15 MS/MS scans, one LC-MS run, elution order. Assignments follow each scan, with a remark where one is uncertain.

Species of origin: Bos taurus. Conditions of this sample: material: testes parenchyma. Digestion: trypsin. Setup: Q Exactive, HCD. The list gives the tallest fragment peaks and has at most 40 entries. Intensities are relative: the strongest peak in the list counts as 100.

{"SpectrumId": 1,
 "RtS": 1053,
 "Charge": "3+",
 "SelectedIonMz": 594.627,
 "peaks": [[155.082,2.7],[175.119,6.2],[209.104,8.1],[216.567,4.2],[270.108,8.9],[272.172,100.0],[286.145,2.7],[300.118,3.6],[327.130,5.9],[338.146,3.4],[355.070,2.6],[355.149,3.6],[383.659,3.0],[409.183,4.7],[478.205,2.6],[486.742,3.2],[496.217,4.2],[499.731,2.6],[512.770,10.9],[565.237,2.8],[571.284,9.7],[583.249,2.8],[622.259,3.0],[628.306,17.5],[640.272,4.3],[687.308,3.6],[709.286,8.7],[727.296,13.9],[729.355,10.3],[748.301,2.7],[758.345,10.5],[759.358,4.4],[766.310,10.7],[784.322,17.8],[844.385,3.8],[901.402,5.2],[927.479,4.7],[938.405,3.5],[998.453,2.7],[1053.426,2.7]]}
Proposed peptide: unidentified

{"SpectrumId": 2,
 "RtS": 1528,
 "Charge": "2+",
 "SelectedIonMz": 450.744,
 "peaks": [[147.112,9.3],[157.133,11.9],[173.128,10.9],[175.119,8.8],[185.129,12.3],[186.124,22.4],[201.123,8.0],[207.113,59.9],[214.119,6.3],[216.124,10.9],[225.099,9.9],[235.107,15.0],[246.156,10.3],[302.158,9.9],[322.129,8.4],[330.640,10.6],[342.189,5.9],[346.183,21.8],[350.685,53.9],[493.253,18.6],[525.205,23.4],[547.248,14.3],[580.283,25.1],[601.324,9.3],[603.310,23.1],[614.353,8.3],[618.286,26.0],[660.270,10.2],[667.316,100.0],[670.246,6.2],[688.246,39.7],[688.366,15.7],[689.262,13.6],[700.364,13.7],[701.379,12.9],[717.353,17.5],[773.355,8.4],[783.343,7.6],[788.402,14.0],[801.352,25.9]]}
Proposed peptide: LSPPTTER (40%)
Matched peaks:
175.119	y1
603.310	y5
302.158	y5²⁺
700.364	y6
350.685	y6²⁺
201.123	b2
173.128	a2

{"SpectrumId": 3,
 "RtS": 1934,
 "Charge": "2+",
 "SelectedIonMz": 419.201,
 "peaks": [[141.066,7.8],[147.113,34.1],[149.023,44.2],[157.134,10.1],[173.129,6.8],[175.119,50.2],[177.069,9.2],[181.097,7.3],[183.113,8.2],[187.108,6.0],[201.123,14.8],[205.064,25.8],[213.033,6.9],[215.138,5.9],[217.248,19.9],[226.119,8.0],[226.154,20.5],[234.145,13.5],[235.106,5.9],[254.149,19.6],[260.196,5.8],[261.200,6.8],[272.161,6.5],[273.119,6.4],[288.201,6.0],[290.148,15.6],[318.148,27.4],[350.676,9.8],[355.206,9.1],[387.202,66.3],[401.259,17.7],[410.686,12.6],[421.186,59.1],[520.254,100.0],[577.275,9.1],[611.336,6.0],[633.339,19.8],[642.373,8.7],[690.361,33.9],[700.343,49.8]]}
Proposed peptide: M(+15.99)GLVMDR (98%)
Bonds covered: 6 of 6
Matched peaks:
175.119	y1
290.148	y2
421.186	y3
520.254	y4
633.339	y5
690.361	y6
205.064	b2
318.148	b3
273.119	y2-NH3
141.066	b2-CH4SO
254.149	b3-CH4SO
177.069	a2
387.202	precursor-CH4SO²⁺
410.686	precursor-NH3²⁺

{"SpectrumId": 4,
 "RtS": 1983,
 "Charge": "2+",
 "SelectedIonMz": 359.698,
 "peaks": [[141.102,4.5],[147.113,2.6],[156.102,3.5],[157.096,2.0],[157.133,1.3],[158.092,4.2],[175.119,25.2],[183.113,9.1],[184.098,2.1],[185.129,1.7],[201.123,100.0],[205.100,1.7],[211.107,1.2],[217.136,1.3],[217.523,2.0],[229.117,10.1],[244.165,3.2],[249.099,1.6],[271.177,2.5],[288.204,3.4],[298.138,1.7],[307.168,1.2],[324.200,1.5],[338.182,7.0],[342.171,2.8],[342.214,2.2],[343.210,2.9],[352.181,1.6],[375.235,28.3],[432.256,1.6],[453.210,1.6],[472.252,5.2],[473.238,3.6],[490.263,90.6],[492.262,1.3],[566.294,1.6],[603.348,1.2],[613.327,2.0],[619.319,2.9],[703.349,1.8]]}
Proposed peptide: unknown

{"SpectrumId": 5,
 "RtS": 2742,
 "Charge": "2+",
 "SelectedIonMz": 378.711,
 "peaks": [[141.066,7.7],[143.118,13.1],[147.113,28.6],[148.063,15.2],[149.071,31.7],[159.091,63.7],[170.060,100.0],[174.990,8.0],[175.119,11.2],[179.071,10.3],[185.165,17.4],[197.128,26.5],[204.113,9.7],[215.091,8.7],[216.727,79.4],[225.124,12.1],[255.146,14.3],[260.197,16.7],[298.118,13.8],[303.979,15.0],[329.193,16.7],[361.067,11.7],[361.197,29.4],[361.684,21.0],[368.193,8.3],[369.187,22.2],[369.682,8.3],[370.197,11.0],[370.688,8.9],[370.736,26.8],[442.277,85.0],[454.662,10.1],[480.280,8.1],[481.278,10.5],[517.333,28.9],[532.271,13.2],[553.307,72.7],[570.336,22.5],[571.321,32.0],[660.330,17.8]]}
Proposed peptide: no confident match

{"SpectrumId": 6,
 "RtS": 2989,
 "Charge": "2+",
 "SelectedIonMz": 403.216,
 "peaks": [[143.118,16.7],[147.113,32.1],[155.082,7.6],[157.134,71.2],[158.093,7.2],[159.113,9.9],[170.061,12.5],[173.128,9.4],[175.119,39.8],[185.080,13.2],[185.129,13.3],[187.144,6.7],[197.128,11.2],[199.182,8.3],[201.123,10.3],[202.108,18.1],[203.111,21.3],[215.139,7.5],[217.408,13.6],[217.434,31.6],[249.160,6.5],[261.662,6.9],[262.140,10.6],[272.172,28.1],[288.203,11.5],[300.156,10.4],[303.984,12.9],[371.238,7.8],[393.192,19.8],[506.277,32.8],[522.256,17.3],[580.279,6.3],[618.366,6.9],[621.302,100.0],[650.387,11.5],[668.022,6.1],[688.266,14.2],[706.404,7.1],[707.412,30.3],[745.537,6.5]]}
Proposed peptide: unknown

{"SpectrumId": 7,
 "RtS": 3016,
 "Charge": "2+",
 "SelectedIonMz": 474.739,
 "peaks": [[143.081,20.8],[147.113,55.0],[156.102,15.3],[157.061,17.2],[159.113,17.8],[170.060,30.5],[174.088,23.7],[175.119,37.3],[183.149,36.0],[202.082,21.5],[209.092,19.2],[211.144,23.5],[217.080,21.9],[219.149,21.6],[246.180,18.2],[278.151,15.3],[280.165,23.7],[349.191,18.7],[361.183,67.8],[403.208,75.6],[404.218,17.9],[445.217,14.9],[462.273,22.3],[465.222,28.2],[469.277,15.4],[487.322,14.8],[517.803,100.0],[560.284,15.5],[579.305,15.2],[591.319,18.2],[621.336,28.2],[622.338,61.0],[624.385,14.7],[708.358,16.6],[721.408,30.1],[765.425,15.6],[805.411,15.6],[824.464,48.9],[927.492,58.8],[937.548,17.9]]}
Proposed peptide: EDLELAMK (85%)
Bonds covered: 5 of 7
Matched peaks:
147.113	y1
278.151	y2
349.191	y3
462.273	y4
591.319	y5
217.080	a2

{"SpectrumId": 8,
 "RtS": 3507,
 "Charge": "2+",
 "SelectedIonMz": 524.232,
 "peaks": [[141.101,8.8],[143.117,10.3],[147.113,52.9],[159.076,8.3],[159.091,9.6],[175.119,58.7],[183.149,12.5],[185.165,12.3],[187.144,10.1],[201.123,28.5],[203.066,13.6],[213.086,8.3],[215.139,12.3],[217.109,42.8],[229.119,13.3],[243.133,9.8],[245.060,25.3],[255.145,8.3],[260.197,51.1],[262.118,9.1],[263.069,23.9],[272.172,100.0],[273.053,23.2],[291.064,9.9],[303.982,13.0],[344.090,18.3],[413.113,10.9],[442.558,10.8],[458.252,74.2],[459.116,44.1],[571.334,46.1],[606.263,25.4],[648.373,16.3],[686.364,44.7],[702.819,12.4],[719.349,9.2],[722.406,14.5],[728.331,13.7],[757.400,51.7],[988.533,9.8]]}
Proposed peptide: no reliable match

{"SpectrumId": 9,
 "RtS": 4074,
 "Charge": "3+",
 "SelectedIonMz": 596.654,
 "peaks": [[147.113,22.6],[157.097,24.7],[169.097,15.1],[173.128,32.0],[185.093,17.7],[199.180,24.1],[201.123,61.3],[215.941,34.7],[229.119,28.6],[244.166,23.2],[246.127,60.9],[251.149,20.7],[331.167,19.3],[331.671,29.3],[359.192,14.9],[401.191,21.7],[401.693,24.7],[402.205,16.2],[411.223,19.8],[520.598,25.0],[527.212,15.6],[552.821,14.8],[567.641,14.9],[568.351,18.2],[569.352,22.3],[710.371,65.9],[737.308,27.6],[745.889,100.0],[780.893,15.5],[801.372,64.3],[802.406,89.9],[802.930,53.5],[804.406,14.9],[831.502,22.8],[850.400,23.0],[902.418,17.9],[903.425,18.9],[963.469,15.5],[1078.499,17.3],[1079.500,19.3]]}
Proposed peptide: SPLAGEEVRFLTQQGR (70%)
Matched peaks:
552.821	y9²⁺
710.371	y12²⁺
745.889	y13²⁺
567.641	y15³⁺
185.093	b2
157.097	a2

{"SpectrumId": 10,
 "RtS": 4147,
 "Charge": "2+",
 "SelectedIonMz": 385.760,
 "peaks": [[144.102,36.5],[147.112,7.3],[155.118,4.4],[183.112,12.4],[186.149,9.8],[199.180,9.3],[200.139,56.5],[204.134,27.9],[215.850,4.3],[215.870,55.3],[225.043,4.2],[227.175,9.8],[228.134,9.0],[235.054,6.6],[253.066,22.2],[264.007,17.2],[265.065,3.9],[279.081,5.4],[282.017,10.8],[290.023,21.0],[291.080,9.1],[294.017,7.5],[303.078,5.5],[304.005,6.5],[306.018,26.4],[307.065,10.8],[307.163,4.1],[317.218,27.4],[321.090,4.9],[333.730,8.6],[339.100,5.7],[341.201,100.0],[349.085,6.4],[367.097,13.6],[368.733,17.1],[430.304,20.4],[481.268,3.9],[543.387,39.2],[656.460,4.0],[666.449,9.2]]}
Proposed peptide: NLLLLGK (95%)
Bonds covered: 5 of 6
Matched peaks:
147.112	y1
204.134	y2
317.218	y3
430.304	y4
543.387	y5
228.134	b2
200.139	a2

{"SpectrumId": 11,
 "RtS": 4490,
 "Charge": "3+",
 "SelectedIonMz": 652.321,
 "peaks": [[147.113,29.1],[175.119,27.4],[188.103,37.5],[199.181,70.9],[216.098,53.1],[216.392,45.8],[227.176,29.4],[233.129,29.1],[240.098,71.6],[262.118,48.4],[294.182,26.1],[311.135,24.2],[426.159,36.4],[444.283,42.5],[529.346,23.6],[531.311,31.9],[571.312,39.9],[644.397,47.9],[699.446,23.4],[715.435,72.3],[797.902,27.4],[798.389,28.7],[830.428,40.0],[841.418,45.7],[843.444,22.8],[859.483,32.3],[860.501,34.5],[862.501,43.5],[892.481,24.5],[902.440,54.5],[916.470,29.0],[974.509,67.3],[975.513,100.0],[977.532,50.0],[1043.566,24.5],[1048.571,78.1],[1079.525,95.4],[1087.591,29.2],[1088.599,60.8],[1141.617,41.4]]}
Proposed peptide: unassigned
Several fragments fit a peptide of similar m/z: NTLDC(+57.02)GLQILR, 2+, precursor 651.85. Ions: y1 175.119, b2 216.098, y4 529.346, y6 699.446, y7 859.483, y8 974.509, y9 1087.591

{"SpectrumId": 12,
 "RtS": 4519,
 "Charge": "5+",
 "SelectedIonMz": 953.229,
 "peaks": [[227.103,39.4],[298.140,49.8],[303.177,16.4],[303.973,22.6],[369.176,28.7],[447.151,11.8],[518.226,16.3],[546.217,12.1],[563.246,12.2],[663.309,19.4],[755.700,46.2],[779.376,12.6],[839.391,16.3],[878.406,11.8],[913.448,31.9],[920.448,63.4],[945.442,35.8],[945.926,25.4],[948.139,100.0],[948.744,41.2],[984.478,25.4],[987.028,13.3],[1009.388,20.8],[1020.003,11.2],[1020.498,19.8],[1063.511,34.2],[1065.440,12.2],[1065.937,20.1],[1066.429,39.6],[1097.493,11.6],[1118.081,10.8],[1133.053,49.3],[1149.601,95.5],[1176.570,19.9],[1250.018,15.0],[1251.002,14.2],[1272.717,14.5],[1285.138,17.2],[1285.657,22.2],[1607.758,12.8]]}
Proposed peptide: not identified

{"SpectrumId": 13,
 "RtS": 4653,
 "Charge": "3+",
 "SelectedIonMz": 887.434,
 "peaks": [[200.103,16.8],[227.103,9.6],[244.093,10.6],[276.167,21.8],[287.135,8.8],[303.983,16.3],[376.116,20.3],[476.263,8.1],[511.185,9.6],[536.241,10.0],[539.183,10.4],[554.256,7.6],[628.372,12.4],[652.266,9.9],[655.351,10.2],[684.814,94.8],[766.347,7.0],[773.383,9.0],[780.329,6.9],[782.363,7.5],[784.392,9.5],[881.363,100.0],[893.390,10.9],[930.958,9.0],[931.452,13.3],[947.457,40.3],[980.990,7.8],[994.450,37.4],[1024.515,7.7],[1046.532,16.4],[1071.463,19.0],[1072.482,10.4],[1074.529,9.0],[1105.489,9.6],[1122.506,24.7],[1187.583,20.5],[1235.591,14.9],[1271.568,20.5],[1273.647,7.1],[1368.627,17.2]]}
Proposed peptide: unknown

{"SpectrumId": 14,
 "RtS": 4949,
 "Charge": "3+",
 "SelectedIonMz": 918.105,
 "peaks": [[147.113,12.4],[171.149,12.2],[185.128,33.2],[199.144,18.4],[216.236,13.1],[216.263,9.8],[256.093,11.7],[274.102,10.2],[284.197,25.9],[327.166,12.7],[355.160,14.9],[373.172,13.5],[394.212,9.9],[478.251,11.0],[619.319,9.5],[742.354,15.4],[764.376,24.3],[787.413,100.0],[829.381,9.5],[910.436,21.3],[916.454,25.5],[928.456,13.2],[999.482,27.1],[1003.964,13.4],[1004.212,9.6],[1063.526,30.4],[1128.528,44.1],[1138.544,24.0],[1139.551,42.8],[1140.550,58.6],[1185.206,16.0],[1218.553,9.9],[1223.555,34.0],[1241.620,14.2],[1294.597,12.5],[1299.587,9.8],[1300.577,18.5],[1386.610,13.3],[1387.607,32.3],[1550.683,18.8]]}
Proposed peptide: no reliable match

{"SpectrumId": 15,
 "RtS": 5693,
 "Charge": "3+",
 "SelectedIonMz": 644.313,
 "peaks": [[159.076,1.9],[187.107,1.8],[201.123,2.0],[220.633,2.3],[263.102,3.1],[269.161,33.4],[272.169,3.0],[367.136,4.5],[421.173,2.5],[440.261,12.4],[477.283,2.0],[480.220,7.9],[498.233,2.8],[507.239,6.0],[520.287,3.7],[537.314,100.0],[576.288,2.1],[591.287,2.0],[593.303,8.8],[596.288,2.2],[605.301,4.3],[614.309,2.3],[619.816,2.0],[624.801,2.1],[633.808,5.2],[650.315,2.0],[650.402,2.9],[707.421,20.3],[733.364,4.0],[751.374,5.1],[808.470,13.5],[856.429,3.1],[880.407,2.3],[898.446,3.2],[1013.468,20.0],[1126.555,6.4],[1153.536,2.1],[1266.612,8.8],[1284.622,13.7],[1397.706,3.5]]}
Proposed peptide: no reliable match